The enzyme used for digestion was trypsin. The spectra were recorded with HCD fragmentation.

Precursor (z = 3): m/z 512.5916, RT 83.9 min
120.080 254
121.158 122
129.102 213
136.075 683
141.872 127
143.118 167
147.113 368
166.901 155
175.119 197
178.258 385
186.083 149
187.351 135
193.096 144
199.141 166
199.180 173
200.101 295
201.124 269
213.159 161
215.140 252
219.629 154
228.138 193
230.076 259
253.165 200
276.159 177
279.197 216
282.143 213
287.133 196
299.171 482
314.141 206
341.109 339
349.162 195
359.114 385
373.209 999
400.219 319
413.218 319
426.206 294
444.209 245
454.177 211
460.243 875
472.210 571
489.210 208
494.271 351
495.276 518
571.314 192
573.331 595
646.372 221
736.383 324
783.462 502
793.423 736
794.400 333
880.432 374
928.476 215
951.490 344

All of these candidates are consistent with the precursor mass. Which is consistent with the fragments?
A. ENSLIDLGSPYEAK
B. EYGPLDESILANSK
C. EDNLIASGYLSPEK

C (EDNLIASGYLSPEK).

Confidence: very strong, 99%
Ions assigned: {"y1+": 147.113, "y2+": 276.159, "y3+": 373.209, "y4+": 460.243, "y5+": 573.331, "y6+": 736.383, "y7+": 793.423, "y8+": 880.432, "y9+": 951.490, "b3+": 359.114, "b4+": 472.210, "y1-H2O+": 129.102, "b3-H2O+": 341.109, "a4+": 444.209, "int(LS)": 201.124, "int(DN)": 230.076, "imm. Y": 136.075}